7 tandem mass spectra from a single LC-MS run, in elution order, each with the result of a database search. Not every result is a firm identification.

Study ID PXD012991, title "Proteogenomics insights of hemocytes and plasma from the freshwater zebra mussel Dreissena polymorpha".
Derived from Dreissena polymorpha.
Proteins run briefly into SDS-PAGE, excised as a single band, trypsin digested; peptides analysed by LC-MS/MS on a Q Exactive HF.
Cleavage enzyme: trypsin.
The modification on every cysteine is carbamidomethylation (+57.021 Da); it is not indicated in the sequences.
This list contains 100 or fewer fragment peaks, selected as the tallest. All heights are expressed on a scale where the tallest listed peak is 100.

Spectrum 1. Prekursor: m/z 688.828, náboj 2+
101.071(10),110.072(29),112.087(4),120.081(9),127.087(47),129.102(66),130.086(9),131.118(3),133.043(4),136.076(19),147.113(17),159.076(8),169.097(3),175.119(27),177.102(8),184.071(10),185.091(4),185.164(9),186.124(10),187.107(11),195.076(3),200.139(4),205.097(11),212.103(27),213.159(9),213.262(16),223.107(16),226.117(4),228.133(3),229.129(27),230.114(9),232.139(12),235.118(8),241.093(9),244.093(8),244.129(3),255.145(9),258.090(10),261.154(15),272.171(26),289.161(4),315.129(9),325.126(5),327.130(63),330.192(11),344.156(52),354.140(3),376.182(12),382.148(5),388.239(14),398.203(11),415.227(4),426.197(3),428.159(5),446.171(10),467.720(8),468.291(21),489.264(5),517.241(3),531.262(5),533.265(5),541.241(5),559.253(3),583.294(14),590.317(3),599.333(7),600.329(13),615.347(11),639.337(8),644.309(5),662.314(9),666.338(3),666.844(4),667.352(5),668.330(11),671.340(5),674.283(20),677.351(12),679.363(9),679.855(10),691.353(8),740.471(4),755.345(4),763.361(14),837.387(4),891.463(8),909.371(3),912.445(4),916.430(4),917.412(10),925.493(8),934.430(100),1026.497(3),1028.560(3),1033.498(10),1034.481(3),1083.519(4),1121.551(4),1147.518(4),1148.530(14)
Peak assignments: 147.113 [y1 +K] | 261.154 [y2 +N] | 376.182 [y3 +D] | 489.264 [y4 +I] | 590.317 [y5 +T] | 677.351 [y6 +S] | 837.387 [y7 +C] | 934.430 [y8 +P] | 467.720 [y8^2] | 1033.498 [y9 +V] | 1148.530 [y10 +D] | 229.129 [b2 +GK[Carbamyl]] | 344.156 [b3 +D] | 129.102 [y1-18] | 130.086 [y1-17] | 244.129 [y2-17] | 916.430 [y8-18] | 917.412 [y8-17] | 212.103 [b2-17] | 327.130 [b3-17] | 426.197 [b4-17] | 446.171 [int. PCST] | 559.253 [int. PCSTI] | 674.283 [int. PCSTID] | 133.043 [C(cam) immonium]
Leading candidate: GK[Carbamyl]DVPCSTIDNK - 0.90
Monoisotopic mass: 1375.6402 Da
Protein's organism: Dreissena polymorpha

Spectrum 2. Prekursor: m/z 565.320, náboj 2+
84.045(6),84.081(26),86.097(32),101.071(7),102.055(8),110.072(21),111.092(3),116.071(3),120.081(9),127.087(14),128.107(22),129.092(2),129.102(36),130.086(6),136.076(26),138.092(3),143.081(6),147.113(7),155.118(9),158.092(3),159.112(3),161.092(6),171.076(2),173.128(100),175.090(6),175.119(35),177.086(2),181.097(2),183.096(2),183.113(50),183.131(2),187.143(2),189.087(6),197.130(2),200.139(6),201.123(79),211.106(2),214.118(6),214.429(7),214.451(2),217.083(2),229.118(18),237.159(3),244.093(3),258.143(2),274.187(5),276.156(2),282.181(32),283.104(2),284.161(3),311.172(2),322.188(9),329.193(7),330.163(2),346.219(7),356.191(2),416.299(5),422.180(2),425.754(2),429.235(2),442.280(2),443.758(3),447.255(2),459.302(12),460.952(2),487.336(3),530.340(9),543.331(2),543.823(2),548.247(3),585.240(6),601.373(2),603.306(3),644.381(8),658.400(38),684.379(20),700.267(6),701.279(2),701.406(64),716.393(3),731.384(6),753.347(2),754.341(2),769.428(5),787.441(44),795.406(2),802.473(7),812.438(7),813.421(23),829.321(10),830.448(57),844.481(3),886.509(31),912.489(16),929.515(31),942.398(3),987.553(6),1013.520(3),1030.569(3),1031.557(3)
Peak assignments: 175.119 [y1 +R] | 346.219 [y2 +K[Carbamyl]] | 459.302 [y3 +L] | 530.340 [y4 +A] | 644.381 [y5 +N] | 701.406 [y6 +G] | 830.448 [y7 +E] | 929.515 [y8 +V] | 1030.569 [y9 +T] | 201.123 [b2 +VT] | 429.235 [b4 +VE] | 158.092 [y1-17] | 329.193 [y2-17] | 442.280 [y3-17] | 684.379 [y6-17] | 812.438 [y7-18] | 813.421 [y7-17] | 912.489 [y8-17] | 183.113 [b2-18] | 282.181 [b3-18] | 173.128 [a2] | 211.106 [int. VE-18] | 229.118 [int. VE] | 330.163 [int. TVE] | 356.191 [int. GNAL] | 84.045 [E-18 immonium] | 86.097 [L/I immonium] | 102.055 [E immonium]
Leading candidate: VTVEGNALK[Carbamyl]R - 0.90
Monoisotopic mass: 1128.6251 Da
Protein's organism: Dreissena polymorpha

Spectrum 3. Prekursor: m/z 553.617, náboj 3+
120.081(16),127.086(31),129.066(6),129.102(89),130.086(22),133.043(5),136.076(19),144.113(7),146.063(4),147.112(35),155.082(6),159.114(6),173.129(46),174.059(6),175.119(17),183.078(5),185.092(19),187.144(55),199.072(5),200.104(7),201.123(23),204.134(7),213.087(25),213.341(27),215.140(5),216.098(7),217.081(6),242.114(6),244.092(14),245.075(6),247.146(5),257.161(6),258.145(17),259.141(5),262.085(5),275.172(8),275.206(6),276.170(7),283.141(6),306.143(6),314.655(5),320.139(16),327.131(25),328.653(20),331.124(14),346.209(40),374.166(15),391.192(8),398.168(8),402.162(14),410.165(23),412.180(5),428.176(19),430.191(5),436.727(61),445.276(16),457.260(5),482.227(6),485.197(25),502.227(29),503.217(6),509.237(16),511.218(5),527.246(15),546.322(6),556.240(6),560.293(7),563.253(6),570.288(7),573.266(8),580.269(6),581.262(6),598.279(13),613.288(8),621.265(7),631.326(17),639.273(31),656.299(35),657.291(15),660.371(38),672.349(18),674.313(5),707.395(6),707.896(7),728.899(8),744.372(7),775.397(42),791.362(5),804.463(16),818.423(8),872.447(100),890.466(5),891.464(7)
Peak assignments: 147.112 [y1 +K] | 275.172 [y2 +Q] | 346.209 [y3 +A] | 445.276 [y4 +V] | 546.322 [y5 +T] | 660.371 [y6 +N] | 775.397 [y7 +D] | 872.447 [y8 +P] | 436.727 [y8^2] | 744.372 [y14^2] | 259.141 [b2 +[Carbamyl]-KS] | 374.166 [b3 +D] | 502.227 [b4 +Q] | 573.266 [b5 +A] | 674.313 [b6 +T] | 129.102 [y1-18] | 130.086 [y1-17] | 257.161 [y2-18] | 258.145 [y2-17] | 242.114 [b2-17] | 485.197 [b4-17] | 556.240 [b5-17] | 656.299 [b6-18] | 657.291 [b6-17] | 328.653 [b6-18^2] | 144.113 [a1] | 327.131 [int. PDN] | 331.124 [int. SDQ] | 402.162 [int. SDQA] | 428.176 [int. PDNT] | 430.191 [int. DNTV] | 527.246 [int. PDNTV]
Leading candidate: [Carbamyl]-KSDQATLPDNTVAQK - 0.45; K[Carbamyl]SDQATLPDNTVAQK - 0.45
Same sequence; the site is what is uncertain.
Protein's organism: Dreissena polymorpha

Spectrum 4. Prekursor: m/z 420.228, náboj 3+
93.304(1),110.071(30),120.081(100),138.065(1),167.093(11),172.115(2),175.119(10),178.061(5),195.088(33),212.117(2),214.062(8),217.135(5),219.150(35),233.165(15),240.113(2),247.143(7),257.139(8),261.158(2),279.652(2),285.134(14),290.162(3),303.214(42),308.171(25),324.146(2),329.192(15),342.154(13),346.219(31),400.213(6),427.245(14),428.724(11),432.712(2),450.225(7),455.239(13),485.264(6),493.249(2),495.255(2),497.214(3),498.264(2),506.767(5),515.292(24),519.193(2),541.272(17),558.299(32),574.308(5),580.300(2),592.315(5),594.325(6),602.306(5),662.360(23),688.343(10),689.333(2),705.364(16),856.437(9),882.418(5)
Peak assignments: 175.119 [y1 +R] | 346.219 [y2 +K[Carbamyl]] | 558.299 [y4 +PD] | 279.652 [y4^2] | 705.364 [y5 +F] | 450.225 [y7^2 +GH] | 506.767 [y8^2 +I] | 580.300 [y9^2 +F] | 247.143 [b2 +VF] | 329.192 [y2-17] | 541.272 [y4-17] | 688.343 [y5-17] | 882.418 [y7-17] | 219.150 [a2] | 167.093 [int. GH-28] | 195.088 [int. GH] | 233.165 [int. FI-28] | 257.139 [int. HF-28] | 261.158 [int. FI] | 285.134 [int. HF] | 308.171 [int. IGH] | 342.154 [int. GHF] | 455.239 [int. FIGH] | 497.214 [int. HFPD] | 110.071 [H immonium] | 120.081 [F immonium]
Leading candidate: VFIGHFPDK[Carbamyl]R - 0.80

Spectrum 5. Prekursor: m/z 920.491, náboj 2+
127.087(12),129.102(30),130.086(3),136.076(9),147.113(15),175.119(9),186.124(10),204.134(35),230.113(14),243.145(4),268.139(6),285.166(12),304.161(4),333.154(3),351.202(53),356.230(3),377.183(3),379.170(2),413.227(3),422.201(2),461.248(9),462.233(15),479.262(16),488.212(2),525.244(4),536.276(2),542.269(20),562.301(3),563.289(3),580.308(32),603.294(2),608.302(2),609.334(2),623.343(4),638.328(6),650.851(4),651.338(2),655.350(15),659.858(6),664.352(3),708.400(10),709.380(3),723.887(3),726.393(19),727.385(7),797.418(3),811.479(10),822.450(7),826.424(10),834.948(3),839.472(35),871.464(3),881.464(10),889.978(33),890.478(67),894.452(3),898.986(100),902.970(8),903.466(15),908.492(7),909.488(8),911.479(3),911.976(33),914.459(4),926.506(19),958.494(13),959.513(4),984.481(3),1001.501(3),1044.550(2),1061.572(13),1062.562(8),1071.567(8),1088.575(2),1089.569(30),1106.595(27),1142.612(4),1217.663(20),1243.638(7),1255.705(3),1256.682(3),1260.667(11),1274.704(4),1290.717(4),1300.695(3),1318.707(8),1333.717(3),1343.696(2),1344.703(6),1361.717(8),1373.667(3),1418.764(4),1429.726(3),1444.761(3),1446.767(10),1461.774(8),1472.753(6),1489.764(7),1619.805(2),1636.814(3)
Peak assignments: 147.113 [y1 +K] | 204.134 [y2 +G] | 351.202 [y3 +F] | 479.262 [y4 +Q] | 580.308 [y5 +T] | 1001.501 [y8 +SYK[Carbamyl]] | 285.166 [b2 +QR] | 413.227 [b3 +Q] | 542.269 [b4 +E] | 655.350 [b5 +I] | 726.393 [b6 +A] | 839.472 [b7 +L] | 926.506 [b8 +S] | 1089.569 [b9 +Y] | 1260.667 [b10 +K[Carbamyl]] | 1361.717 [b11 +T] | 1489.764 [b12 +Q] | 129.102 [y1-18] | 130.086 [y1-17] | 186.124 [y2-18] | 461.248 [y4-18] | 462.233 [y4-17] | 562.301 [y5-18] | 984.481 [y8-17] | 268.139 [b2-17] | 525.244 [b4-17] | 638.328 [b5-17] | 822.450 [b7-17] | 908.492 [b8-18] | 1071.567 [b9-18] | 536.276 [b9-18^2] | 1243.638 [b10-17] | 1343.696 [b11-18] | 1344.703 [b11-17] | 1472.753 [b12-17] | 1619.805 [b13-17] | 811.479 [a7] | 1061.572 [a9] | 1333.717 [a11] | 1461.774 [a12] | 911.479 [precursor-18^2] | 911.976 [precursor-17^2] | 230.113 [int. TQ] | 333.154 [int. QFG] | 377.183 [int. TQF] | 422.201 [int. SYK[Carbamyl]] | 136.076 [Y immonium] | 909.488 [b8-18 iso1]
Leading candidate: QRQEIALSYK[Carbamyl]TQFGK - 0.90
Monoisotopic mass: 1838.9639 Da

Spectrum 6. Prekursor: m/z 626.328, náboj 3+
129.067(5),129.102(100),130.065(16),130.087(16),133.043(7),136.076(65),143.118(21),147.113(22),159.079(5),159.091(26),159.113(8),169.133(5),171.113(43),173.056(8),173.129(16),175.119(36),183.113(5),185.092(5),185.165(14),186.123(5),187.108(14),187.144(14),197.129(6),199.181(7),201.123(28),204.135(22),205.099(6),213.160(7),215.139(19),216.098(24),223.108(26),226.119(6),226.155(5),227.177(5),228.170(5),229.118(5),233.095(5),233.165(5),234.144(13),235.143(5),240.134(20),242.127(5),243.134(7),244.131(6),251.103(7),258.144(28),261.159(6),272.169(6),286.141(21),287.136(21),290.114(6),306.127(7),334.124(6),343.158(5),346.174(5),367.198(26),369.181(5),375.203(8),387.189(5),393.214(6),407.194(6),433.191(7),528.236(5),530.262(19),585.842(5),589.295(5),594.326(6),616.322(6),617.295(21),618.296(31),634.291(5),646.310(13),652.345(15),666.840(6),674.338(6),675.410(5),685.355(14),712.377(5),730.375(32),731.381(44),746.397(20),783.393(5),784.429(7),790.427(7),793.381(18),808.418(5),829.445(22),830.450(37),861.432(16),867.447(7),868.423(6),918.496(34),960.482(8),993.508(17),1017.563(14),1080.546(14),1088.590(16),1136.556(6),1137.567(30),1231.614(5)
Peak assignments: 234.144 [y2 +KS] | 675.410 [y6] | 790.427 [y7 +D] | 918.496 [y9 +GA] | 1017.563 [y10 +V] | 1088.590 [y11 +A] | 652.345 [y13^2 +SQ] | 173.056 [b2 +DG] | 286.141 [b3 +L] | 387.189 [b4 +T] | 369.181 [b4-18] | 258.144 [a3]
Leading candidate: DGLTSVSQAVGADVKDVKS as its M+1 isotope - 0.90
Monoisotopic mass: 1874.9585 Da
Protein's organism: Dreissena polymorpha

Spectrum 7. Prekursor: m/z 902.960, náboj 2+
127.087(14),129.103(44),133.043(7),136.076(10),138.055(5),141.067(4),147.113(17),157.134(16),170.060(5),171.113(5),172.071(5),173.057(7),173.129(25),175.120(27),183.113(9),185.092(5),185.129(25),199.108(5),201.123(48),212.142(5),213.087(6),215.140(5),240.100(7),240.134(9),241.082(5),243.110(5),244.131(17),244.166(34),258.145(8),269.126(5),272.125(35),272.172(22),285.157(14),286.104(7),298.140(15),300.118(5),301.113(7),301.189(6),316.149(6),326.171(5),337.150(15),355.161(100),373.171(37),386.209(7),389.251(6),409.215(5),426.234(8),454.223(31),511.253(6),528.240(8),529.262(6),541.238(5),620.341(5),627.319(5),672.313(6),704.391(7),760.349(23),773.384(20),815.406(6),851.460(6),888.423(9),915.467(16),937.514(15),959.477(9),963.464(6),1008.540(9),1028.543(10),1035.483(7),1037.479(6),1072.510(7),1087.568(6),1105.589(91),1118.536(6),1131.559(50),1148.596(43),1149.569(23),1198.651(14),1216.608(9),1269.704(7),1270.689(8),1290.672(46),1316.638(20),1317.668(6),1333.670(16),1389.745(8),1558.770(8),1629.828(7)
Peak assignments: 147.113 [y1 +K] | 389.251 [y3 +AK[Carbamyl]] | 704.391 [y6 +TVD] | 851.460 [y7 +F] | 1148.596 [y10 +PAE] | 1333.670 [y12 +GQ] | 173.057 [b2 +DG] | 272.125 [b3 +V] | 373.171 [b4 +T] | 529.262 [b6 +VG] | 129.103 [y1-18] | 301.189 [y2-17] | 963.464 [y8-17] | 1131.559 [y10-17] | 1316.638 [y12-17] | 355.161 [b4-18] | 454.223 [b5-18] | 511.253 [b6-18] | 244.131 [a3] | 240.134 [int. GVT-18] | 258.145 [int. GVT] | 285.157 [int. VGQ] | 298.140 [int. PAE] | 316.149 [int. TVD]
Leading candidate: DGVTVGQPAEFTVDAK[Carbamyl]K - 0.90
Monoisotopic mass: 1803.9003 Da
Protein's organism: Dreissena polymorpha